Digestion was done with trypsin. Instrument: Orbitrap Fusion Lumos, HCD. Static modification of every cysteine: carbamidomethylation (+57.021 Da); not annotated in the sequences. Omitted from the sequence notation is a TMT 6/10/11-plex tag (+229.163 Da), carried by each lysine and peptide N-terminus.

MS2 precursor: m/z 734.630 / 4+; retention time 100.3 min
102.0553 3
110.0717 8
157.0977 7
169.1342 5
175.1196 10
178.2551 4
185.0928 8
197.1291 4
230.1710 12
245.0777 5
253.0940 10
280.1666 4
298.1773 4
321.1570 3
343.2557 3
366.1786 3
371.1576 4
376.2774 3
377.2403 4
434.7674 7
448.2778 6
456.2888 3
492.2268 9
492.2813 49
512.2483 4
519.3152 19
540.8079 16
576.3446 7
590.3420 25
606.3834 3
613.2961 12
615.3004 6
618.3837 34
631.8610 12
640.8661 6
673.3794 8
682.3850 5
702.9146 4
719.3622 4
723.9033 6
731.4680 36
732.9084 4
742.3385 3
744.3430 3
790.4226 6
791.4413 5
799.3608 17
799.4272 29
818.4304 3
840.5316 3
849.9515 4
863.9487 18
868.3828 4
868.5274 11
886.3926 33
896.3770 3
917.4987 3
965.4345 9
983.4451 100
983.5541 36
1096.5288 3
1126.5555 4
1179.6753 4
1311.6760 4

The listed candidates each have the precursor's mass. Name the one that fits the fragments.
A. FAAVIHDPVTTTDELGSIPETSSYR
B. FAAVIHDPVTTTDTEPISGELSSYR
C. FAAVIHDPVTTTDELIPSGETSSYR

Answer: C

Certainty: firm
Fragment assignments:
y9: 983.4451
b7 2+: 492.2813
b5: 731.4680
b7: 983.5541
b4: 618.3837
y8: 886.3926
b13 2+: 799.4272
b9 2+: 590.3420
b3: 519.3152
b14 2+: 863.9487
y7: 799.3608
b8 2+: 540.8079
b10-H2O 2+: 631.8610
y5: 613.2961
whole tag: 230.1710
b6: 868.5274
y1: 175.1196
int(HD): 253.0940
y9-H2O: 965.4345
y9 2+: 492.2268
immonium H: 110.0717
int(PS): 185.0928
b6 2+: 434.7674
int(PS-CO): 157.0977
b13-H2O 2+: 790.4226
b10 2+: 640.8661
int(PVTTTD): 615.3004
b2: 448.2778
int(PV-CO): 169.1342
b11-H2O 2+: 682.3850
int(DE): 245.0777
int(PVT-H2O): 280.1666
int(PVT): 298.1773
int(PSGE): 371.1576
int(PV): 197.1291
y4: 512.2483
b1: 377.2403
b12-H2O 2+: 732.9084
y8-H2O: 868.3828
b9: 1179.6753
immonium E: 102.0553
y10: 1096.5288
int(IHD): 366.1786
y2-NH3: 321.1570
a6: 840.5316
y6: 742.3385